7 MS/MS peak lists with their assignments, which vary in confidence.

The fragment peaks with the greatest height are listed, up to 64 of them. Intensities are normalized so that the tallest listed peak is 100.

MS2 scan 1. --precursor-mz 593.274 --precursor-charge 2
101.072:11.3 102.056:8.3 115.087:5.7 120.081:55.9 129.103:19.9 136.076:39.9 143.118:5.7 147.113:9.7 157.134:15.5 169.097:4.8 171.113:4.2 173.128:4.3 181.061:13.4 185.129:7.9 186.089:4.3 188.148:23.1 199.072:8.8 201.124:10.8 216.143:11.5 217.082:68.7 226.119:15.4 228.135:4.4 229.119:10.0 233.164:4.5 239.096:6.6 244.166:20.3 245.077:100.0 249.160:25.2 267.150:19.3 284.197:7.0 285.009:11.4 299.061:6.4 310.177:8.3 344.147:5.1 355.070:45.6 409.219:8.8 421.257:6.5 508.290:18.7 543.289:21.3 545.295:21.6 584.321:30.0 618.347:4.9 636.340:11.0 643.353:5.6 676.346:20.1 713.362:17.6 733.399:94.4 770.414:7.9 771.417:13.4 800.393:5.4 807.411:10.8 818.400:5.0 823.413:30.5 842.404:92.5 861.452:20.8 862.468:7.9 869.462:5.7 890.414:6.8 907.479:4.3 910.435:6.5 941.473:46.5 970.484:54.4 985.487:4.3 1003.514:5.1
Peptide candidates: unidentified

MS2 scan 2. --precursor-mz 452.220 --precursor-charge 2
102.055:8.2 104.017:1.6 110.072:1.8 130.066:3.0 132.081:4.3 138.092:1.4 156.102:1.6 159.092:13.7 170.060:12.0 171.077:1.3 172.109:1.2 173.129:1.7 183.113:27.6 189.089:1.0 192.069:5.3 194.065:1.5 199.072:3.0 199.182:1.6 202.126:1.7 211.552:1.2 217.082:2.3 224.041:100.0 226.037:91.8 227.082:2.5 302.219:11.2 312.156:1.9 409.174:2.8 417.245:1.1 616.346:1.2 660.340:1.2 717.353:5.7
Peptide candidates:
* WGNEDLR(me) (prob. 40%)
* none of these (prob. 60%)
Labelled peaks: 102.06 = immonium E, 159.09 = immonium W, 172.11 = y1-NH3, 302.22 = y2, 417.25 = y3, 660.34 = y5, 717.35 = y6

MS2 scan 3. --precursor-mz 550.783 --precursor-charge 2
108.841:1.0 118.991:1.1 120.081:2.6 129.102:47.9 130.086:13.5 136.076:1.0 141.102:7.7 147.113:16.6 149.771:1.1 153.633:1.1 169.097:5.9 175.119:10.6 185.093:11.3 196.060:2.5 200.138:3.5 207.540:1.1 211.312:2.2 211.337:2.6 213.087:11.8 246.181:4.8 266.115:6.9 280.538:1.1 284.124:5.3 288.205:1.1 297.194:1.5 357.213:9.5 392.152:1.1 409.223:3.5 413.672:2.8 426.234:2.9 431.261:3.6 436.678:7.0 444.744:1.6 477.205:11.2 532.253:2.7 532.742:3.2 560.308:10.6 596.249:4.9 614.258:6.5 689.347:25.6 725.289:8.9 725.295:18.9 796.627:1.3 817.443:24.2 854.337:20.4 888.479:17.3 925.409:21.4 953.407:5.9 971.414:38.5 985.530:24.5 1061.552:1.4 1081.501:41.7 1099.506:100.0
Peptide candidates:
* DPAKEEE(me)LR (prob. 85%)
* DPAKEE(me)ELR (prob. 5%)
Positional isomers that this scan does not fully resolve.
Modified residues: methylation on E7
Bonds covered: 8 of 8
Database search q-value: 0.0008
Labelled peaks for the leading candidate: 175.12 = y1, 185.09 = a2, 213.09 = b2, 266.12 = b3-H2O, 284.12 = b3, 288.21 = y2, 297.19 = int PAK, 409.22 = y6(2+), 426.23 = int PAKE, 431.26 = y3, 444.74 = y7(2+), 560.31 = y4, 689.35 = y5, 817.44 = y6, 888.48 = y7, 985.53 = y8

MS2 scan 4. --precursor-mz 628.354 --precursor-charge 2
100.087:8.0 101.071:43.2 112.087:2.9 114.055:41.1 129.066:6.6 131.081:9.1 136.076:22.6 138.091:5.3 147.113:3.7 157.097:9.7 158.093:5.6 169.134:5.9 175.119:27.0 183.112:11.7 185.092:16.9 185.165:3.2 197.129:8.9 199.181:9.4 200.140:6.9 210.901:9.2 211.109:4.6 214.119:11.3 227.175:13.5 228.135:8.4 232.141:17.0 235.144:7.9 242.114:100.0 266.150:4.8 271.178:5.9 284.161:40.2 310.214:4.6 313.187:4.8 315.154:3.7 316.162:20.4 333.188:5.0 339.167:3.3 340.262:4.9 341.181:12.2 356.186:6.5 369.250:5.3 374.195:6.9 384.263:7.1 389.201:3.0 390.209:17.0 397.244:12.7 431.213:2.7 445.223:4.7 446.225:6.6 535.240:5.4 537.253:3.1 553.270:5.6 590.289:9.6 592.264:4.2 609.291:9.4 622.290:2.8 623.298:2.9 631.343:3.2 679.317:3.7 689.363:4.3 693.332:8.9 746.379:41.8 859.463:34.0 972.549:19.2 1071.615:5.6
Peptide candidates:
* SPVILGVSE(me)GAGR (prob. 85%)
* none of these (prob. 15%)
Modified residues: methylation on E9
Bonds covered: 8 of 12
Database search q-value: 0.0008
Labelled peaks: 112.09 = immonium R-NH3, 157.10 = a2, 158.09 = y1-NH3, 175.12 = y1, 185.09 = b2, 232.14 = y2, 266.15 = b3-H2O, 284.16 = b3, 310.21 = int PVI, 369.25 = a4, 397.24 = b4, 590.29 = y6, 689.36 = y7, 746.38 = y8, 859.46 = y9, 972.55 = y10, 1071.62 = y11

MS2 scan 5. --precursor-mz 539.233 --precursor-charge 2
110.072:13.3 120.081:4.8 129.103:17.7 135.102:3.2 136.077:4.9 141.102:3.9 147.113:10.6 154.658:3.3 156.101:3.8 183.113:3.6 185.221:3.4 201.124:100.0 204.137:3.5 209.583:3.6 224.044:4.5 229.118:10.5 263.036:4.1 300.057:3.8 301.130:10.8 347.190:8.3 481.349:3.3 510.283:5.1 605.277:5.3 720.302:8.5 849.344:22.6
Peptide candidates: unknown

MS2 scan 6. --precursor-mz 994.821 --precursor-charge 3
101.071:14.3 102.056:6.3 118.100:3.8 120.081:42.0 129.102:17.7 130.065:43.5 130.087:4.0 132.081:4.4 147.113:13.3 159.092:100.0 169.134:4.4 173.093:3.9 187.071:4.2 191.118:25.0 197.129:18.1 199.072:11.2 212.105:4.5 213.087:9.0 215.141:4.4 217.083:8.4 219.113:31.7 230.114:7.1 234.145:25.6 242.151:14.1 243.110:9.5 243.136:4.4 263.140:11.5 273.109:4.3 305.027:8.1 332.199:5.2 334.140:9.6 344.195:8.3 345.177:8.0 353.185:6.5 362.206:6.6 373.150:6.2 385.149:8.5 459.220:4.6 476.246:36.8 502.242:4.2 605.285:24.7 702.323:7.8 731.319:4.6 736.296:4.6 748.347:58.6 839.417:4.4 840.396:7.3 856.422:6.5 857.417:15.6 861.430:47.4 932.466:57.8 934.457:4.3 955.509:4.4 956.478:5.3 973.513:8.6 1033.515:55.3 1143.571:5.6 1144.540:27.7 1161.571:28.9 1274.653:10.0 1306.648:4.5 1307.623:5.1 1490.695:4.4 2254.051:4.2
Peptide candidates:
* AFINGNTGVVFGEWSEIQTAIE(me)ENQSK (prob. 90%)
Modified residues: methylation on E22
Bonds covered: 15 of 26
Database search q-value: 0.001
Labelled peaks: 101.07 = immonium Q, 102.06 = immonium E, 120.08 = immonium F, 129.10 = y1-H2O, 130.09 = y1-NH3, 147.11 = y1, 159.09 = immonium W, 173.09 = y3-NH3(2+), 187.07 = int GE, 191.12 = a2, 199.07 = int SE-H2O, 215.14 = int EI-CO, 217.08 = int SE, 219.11 = b2, 230.11 = y4-NH3(2+), 234.15 = y2, 242.15 = int IQ, 243.11 = int NQ, 243.14 = int EI, 273.11 = int E(me)E, 332.20 = b3, 334.14 = int FGE, 344.20 = y3-H2O, 345.18 = y3-NH3, 362.21 = y3, 373.15 = int GEW, 459.22 = y4-NH3, 476.25 = y4, 605.29 = y5, 731.32 = y6-NH3, 748.35 = y6, 856.42 = b9-H2O, 857.42 = b9-NH3, 861.43 = y7, 932.47 = y8, 955.51 = b10-H2O, 956.48 = b10-NH3, 973.51 = b10, 1033.52 = y9, 1143.57 = y10-H2O, 1144.54 = y10-NH3, 1161.57 = y10, 1274.65 = y11, 1306.65 = b13

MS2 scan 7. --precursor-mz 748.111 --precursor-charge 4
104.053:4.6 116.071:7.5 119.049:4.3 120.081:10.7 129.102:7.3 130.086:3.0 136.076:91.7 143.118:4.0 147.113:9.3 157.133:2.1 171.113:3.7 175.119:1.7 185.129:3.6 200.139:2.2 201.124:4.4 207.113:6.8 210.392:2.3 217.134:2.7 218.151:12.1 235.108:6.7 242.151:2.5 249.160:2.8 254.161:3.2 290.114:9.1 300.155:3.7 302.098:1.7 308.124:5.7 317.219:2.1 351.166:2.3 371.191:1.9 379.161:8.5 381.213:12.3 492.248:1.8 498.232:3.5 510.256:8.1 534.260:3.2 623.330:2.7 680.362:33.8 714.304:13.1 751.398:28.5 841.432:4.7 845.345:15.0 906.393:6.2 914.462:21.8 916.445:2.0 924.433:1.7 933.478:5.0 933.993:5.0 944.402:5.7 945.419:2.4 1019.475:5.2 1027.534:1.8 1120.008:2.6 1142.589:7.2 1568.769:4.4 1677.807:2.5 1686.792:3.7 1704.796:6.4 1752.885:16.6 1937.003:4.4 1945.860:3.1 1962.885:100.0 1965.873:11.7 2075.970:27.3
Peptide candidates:
* RPEDTDMVIFRENTE(me)DIYAGIEYAK (prob. 70%)
* RPEDTDMVIFRE(me)NTEDIYAGIEYAK (prob. 10%)
* RPEDTDMVIFR(me)ENTEDIYAGIEYAK (prob. 10%)
* none of these (prob. 10%)
Positional isomers that this scan does not fully resolve.
Labelled peaks for the leading candidate: 104.05 = immonium M, 120.08 = immonium F, 129.10 = y1-H2O, 130.09 = y1-NH3, 136.08 = immonium Y, 143.12 = int GI-CO, 147.11 = y1, 171.11 = int GI, 200.14 = y2-H2O, 201.12 = y2-NH3, 207.11 = int YA-CO, 218.15 = y2, 235.11 = int YA, 242.15 = int AGI, 254.16 = b2, 300.16 = int GIE, 371.19 = int AGIE, 381.21 = y3, 492.25 = y4-H2O, 498.23 = b4, 510.26 = y4, 680.36 = y6, 714.30 = b6, 751.40 = y7, 845.35 = b7, 914.46 = y8, 924.43 = b15(2+), 1686.79 = b14-H2O, 1704.80 = b14, 1945.86 = b16-NH3, 1962.89 = b16, 2075.97 = b17

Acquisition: The sample under study is from Bacillus subtilis subsp. subtilis str. 168. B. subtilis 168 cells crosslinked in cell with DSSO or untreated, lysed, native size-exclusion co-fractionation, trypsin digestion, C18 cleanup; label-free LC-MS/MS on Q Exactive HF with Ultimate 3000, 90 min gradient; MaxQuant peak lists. The digest was prepared with trypsin.